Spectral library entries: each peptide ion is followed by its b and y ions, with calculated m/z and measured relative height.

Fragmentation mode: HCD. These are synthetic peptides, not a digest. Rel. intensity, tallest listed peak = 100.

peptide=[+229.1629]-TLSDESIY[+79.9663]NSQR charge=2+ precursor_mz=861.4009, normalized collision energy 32
175.119 65 y1
303.178 22 y2
331.218 74 b1
390.210 16 y3
444.302 47 b2
504.252 10 y4
531.334 22 b3
646.361 100 b4
747.282 13 y5
775.404 44 b5
860.366 8 y6
947.398 25 y7
975.520 24 b7
1076.441 30 y8
1191.468 6 y9
1218.549 9 b8
1278.500 22 y10
1332.592 9 b9
1391.584 15 y11
1547.683 11 b11

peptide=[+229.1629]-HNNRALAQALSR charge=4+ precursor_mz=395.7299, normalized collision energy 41
175.119 69 y1
184.118 10 b1++
188.121 2 y3++
241.140 11 b2++
251.144 37 b4+++
262.151 73 y2
274.823 12 b5+++
298.161 8 b3++
312.517 2 b6+++
367.229 23 b1
375.235 46 y3
376.212 100 b4++
411.730 52 b5++
446.272 47 y4
468.272 42 b6++
469.267 6 b11+++
481.272 11 b2
503.791 17 b7++
567.820 9 b8++
574.331 5 y5
595.315 9 b3
751.416 5 b4
822.453 7 b5
935.537 3 b6

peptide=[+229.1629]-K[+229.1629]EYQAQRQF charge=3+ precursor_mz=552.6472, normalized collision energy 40
166.086 10 y1
294.145 3 y2
294.218 9 b1++
358.739 35 b2++
440.271 28 b3++
504.300 100 b4++
539.818 37 b5++
578.305 8 y4
603.848 43 b6++
649.342 16 y5
681.898 4 b7++
716.471 4 b2
777.400 11 y6
940.464 14 y7
1069.506 10 y8

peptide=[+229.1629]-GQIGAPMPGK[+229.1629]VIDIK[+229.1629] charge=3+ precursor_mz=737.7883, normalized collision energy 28
287.192 9 b1
376.276 21 y1
415.250 22 b2
489.360 92 y2
528.334 21 b3
585.356 11 b4
587.402 5 y6++
604.387 15 y3
656.393 43 b5
664.439 70 y8++
698.413 35 b10++
717.471 19 y4
729.960 3 y9++
747.947 38 b11++
753.446 2 b6
778.486 57 y10++
804.489 18 b12++
814.005 10 y11++
816.539 11 y5
842.515 27 y12++
862.003 100 b13++
884.486 18 b7
899.057 12 y13++
918.544 8 b14++
963.087 2 y14++
1327.871 3 y8

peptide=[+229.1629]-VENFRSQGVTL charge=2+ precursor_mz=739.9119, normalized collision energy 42
132.102 16 y1
233.150 59 y2
329.239 78 b1
438.250 38 b5++
458.281 63 b2
481.766 11 b6++
545.796 13 b7++
572.324 100 b3
574.307 37 b8++
623.841 19 b9++
674.365 16 b10++
719.393 47 b4
760.431 7 y7
875.494 4 b5
907.500 13 y8
962.526 8 b6
1021.543 28 y9
1090.584 5 b7
1147.606 8 b8
1150.585 25 y10

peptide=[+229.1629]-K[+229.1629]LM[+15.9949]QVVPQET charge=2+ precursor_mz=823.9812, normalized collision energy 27
377.167 3 y3
474.219 79 y4
537.841 27 b5++
573.288 6 y5
587.375 78 b6++
635.901 2 b7++
699.931 13 b8++
764.452 19 b9++
847.548 1 b3
975.606 5 b4
1074.675 22 b5
1173.743 100 b6
1398.854 1 b8

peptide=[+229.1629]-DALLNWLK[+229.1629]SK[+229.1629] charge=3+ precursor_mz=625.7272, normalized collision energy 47
345.197 100 b1
376.276 29 y1
410.786 5 y3++
416.234 94 b2
463.308 47 y2
467.328 7 y4++
529.318 77 b3
560.368 4 y5++
617.390 5 y6++
642.402 34 b4
673.932 2 y7++
706.937 2 b8++
730.474 2 y8++
756.445 42 b5
765.992 1 y9++
820.566 10 y3
933.650 6 y4
942.525 10 b6
1055.609 4 b7
1119.729 2 y5

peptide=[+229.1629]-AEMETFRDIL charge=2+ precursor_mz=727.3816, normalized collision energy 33
132.102 7 y1
245.186 10 y2
301.207 21 b1
430.250 27 b2
547.779 29 b7++
561.290 12 b3
605.292 100 b8++
661.834 18 b9++
663.382 3 y5
690.333 38 b4
764.430 19 y6
791.381 25 b5
938.449 10 b6
1024.513 13 y8
1153.556 11 y9

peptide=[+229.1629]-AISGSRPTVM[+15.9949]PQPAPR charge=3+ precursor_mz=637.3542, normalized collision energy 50
172.108 4 y3++
175.119 100 y1
272.172 45 y2
301.207 88 b1
343.209 6 y3
401.243 18 b6++
414.291 52 b2
440.262 55 y4
500.293 21 b8++
501.323 29 b3
549.827 32 b9++
558.345 36 b4
568.320 6 y5
623.345 14 b10++
645.377 25 b5
665.373 45 y6
801.478 4 b6
999.578 5 b8

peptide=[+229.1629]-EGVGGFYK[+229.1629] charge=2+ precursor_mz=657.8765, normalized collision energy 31
359.213 74 b1
376.276 44 y1
416.234 34 b2
515.303 76 b3
539.339 25 y2
572.324 17 b4
629.346 21 b5
686.407 20 y3
743.429 30 y4
776.414 32 b6
800.450 100 y5
899.519 16 y6
939.477 33 b7
956.540 86 y7

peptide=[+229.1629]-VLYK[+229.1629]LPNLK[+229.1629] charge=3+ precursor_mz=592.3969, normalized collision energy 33
329.239 26 b1
350.731 5 y4++
376.276 15 y1
442.323 13 b2
481.826 34 b4++
489.360 7 y2
538.368 100 b5++
585.902 13 y6++
586.894 4 b6++
603.403 8 y3
605.386 7 b3
643.915 11 b7++
667.434 21 y7++
700.456 78 y4
723.976 44 y8++
813.540 10 y5
962.644 2 b4
1075.728 3 b5

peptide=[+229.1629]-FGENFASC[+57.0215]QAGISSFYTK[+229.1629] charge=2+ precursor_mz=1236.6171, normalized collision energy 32
376.276 100 y1
377.239 45 b1
434.260 16 b2
477.323 91 y2
563.303 59 b3
640.387 69 y3
677.346 58 b4
787.455 39 y4
824.414 66 b5
874.487 44 y5
895.451 74 b6
961.519 94 y6
982.483 32 b7
1074.603 10 y7
1131.625 53 y8
1142.514 21 b8
1202.662 34 y9
1270.572 29 b9
1330.720 14 y10
1341.609 22 b10
1398.631 16 b11
1490.751 9 y11
1511.715 17 b12
1577.783 11 y12
1598.747 6 b13
1648.820 9 y13
1909.932 3 y15

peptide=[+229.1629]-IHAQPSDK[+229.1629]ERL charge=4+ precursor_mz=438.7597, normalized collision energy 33
240.660 31 b2++
276.179 8 b3++
288.203 3 y2
340.208 18 b4++
343.254 18 b1
358.543 8 y7+++
387.755 10 y4++
432.250 5 b6++
445.269 5 y5++
480.313 31 b2
488.785 13 y6++
537.311 100 y7++
551.350 21 b3
601.341 5 y8++
636.859 5 y9++

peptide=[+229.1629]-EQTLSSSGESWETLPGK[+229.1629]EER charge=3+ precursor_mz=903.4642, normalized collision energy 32
175.119 53 y1
304.162 21 y2
359.213 32 b1
472.772 63 y6++
487.271 11 b2
529.314 16 y7++
579.838 32 y8++
588.319 21 b3
644.359 16 y9++
701.403 47 b4
737.399 16 y10++
780.915 32 y11++
788.435 32 b5
847.484 16 y5
873.947 11 y13++
875.467 32 b6
917.463 16 y14++
944.536 100 y6
960.979 11 y15++
962.499 11 b7
1004.495 26 y16++
1019.521 16 b8
1057.620 11 y7
1061.037 11 y17++
1111.561 16 y18++
1148.563 47 b9
1158.668 26 y8
1175.590 21 y19++
1203.115 21 b18++
1235.595 37 b10
1267.637 32 b19++
1287.711 16 y9
1764.849 11 b14